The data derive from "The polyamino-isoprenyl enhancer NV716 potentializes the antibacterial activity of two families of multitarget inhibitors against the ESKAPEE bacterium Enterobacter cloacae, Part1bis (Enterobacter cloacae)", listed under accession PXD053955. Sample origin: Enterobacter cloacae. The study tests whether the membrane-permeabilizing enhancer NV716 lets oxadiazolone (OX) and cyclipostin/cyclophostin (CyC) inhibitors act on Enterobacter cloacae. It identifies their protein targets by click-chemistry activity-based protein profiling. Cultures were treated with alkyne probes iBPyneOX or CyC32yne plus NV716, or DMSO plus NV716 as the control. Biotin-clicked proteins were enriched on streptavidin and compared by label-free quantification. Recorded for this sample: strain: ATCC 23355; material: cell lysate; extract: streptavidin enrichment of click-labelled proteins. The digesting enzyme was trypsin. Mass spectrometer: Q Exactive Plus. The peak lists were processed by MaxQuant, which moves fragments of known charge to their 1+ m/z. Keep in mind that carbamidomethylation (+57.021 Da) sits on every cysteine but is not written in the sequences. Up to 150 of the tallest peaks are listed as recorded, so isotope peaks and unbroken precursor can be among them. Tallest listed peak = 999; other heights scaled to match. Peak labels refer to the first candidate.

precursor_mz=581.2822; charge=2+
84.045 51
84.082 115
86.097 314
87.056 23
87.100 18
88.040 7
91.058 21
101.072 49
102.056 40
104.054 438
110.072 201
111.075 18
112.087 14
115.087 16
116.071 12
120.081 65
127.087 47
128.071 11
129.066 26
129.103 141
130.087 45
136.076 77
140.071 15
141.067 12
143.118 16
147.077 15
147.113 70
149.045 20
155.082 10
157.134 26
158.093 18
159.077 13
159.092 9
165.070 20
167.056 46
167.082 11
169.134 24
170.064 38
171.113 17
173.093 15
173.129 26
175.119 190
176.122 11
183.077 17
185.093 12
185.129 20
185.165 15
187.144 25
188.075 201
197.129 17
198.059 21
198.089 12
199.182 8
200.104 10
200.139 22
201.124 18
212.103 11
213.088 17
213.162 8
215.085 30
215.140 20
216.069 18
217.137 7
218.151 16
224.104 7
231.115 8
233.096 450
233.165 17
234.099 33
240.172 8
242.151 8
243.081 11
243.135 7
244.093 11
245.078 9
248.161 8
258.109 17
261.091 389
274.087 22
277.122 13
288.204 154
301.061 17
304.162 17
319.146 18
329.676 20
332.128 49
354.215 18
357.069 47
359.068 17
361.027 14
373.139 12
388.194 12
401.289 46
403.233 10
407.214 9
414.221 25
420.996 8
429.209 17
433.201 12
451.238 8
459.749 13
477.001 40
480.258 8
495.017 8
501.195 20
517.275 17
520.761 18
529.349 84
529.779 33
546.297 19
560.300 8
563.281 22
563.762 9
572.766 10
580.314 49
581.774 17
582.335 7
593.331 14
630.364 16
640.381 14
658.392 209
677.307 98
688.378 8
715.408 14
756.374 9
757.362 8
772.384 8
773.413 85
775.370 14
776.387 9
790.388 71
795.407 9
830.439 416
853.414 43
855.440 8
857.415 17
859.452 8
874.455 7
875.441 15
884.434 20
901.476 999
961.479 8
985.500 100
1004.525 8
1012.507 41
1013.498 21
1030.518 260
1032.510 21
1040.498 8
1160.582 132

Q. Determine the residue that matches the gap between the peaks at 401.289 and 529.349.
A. Observed 128.060, residue mass 128.059, matched to glutamine (Q).

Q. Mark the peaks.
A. 175.119 -> y1, 288.204 -> y2, 401.289 -> y3, 529.349 -> y4, 658.392 -> y5, 773.413 -> y6, 830.439 -> y7, 901.476 -> y8, 451.238 -> y8^2, 1030.518 -> y9, 261.091 -> b2, 332.128 -> b3, 158.093 -> y1-17, 640.381 -> y5-18, 407.214 -> y7-17^2, 1012.507 -> y9-18, 243.081 -> b2-18, 233.096 -> a2, 572.766 -> precursor-17^2, 129.066 -> internal-AG, 242.151 -> internal-QI, 244.093 -> internal-AGD, 245.078 -> internal-DE, 258.109 -> internal-EQ, 373.139 -> internal-DEQ, 84.045 -> imm E-18, 86.097 -> imm L/I, 88.040 -> imm D, 101.072 -> imm Q, 102.056 -> imm E, 104.054 -> imm M, 112.087 -> imm R-17, 87.100 -> imm L/I+i, 176.122 -> y1+i, 234.099 -> a2+i

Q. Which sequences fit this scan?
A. MEAGDEQILR (0.99)

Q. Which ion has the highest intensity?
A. Peak m/z 901.476 -> y8: the last 8 residues (AGDEQILR), charge 1+.

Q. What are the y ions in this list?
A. y1, y2, y3, y4, y5, y6, y7, y8 and y9.

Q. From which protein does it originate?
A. 6-phospho-beta-glucosidase (TUM16652_40230, A0ABD0BVA8), residues 294 to 303; the same sequence is also encoded elsewhere (other genes: 3).

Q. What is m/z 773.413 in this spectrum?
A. The ion y6 accounts for m/z 773.413: the last 6 residues (DEQILR), charge 1+.